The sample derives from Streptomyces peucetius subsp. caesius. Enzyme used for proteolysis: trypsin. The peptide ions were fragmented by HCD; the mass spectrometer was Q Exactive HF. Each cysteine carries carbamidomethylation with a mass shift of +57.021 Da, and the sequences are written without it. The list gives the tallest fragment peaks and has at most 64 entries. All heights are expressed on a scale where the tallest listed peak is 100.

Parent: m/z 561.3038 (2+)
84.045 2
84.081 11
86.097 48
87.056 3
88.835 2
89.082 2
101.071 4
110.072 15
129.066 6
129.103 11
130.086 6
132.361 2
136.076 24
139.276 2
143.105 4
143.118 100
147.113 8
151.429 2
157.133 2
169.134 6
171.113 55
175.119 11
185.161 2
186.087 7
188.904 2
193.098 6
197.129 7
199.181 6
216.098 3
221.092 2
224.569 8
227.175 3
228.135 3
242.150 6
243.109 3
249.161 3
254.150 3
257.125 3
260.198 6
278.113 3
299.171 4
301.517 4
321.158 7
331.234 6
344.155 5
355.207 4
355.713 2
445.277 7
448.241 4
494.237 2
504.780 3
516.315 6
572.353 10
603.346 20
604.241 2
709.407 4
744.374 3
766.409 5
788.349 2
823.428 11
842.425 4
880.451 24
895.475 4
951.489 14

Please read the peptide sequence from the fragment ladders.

Precursor at m/z 561.3038 and 2+, hence neutral mass 1120.593 Da.

y series, read from the C-terminus, beginning at water plus a proton (19.018):
y1 147.113: +128.095 = K
y2 260.198: +113.085 = L/I
y3 331.234: +71.036 = A
y4 445.277: +114.043 = N
y5 516.315: +71.038 = A
y6 603.346: +87.031 = S
y7 766.409: +163.063 = Y
y8 823.428: +57.019 = G
y9 880.451: +57.023 = G
y10 951.489: +71.038 = A
Gap between the last y ion and the whole peptide (MH+): 170.11 = a gap consistent with A + V, or G + L/I

b series, N-terminal residue first, counted from a proton (1.007):
b2 171.113: +170.106 = a gap consistent with A + V, or G + L/I
b3 242.150: +71.037 = A
b4 299.171: +57.021 = G

Result: <170.106>AGGYSANALK, incomplete where a mass is shown. I and L are not distinguished.

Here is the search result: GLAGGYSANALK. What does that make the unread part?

GL accounts for the 170.106 gap (calc. 170.106).
Its calculated mass is 1120.588 Da, and the precursor gives 1120.593.

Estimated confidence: very high
Annotated peaks: K-17 immonium 84.081 | L/I immonium 86.097 | N immonium 87.056 | int(AG-28) 101.071 | int(AG) 129.066 | y1-18 129.103 | y1-17 130.086 | Y immonium 136.076 | a2 143.118 | y1 147.113 | b2 171.113 | int(AN) 186.087 | int(GY-28) 193.098 | int(GY) 221.092 | b3 242.150 | int(ANA) 257.125 | y2 260.198 | int(GGY) 278.113 | b4 299.171 | y3 331.234 | int(SANA) 344.155 | y4 445.277 | y5 516.315 | y6 603.346 | y7 766.409 | y8 823.428 | y9 880.451 | y10 951.489